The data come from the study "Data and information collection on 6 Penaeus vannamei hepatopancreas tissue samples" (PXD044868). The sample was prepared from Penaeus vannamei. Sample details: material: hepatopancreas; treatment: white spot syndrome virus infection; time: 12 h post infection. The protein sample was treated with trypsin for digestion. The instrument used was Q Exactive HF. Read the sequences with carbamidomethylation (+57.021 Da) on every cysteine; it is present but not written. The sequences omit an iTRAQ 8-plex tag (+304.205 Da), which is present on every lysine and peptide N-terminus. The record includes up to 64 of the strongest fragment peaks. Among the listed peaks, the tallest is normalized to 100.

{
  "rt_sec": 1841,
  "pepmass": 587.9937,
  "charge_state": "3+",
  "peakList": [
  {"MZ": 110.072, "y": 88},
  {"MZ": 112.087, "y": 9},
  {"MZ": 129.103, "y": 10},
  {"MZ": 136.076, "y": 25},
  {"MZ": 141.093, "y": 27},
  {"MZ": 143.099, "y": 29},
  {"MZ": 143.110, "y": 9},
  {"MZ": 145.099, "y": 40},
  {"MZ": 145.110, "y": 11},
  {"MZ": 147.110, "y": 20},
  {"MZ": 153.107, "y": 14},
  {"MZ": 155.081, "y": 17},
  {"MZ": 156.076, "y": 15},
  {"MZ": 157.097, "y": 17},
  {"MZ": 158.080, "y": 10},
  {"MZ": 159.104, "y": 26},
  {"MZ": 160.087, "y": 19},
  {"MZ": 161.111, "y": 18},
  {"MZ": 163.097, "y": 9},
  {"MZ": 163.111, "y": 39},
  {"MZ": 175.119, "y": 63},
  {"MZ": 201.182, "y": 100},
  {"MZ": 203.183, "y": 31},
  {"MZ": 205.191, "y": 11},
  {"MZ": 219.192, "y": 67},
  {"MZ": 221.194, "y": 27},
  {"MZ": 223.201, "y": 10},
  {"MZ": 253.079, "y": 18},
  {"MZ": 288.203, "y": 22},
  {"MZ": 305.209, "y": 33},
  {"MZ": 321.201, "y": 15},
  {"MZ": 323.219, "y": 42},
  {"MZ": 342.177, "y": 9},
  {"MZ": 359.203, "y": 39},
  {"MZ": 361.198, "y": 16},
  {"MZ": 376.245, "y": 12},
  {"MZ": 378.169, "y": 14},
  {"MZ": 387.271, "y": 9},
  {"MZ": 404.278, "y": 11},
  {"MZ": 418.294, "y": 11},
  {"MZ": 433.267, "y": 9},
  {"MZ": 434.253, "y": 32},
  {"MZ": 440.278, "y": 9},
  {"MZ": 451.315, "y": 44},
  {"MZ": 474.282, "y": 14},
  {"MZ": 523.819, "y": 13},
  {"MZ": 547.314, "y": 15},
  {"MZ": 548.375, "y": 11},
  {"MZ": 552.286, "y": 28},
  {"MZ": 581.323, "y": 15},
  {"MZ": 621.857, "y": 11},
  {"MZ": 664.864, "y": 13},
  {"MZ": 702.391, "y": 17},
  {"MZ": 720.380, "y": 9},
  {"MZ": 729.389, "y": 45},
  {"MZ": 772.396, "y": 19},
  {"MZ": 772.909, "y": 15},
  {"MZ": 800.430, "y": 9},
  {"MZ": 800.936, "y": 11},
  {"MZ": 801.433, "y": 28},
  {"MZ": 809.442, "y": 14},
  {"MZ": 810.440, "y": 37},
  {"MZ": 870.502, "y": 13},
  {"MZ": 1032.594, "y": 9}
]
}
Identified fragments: 175.119 -> y1 +R | 359.203 -> y3 +PS | 664.864 -> y9^2 | 434.253 -> b1 +E | 581.323 -> b2 +F | 702.391 -> b7^2 | 342.177 -> y3-NH3 | 112.087 -> R-NH3 immonium
Candidate: EFFGGKEPSR
Estimated confidence: 90%
Next best: none
Molecular formula: C66[13C]14H124N20[15N]2O22
Theoretical neutral mass: 1760.9671 Da
Precursor mass error: -4.4 ppm
Explained intensity: 14%
Bond coverage: 4 of 9
Observed mass: 1760.959 Da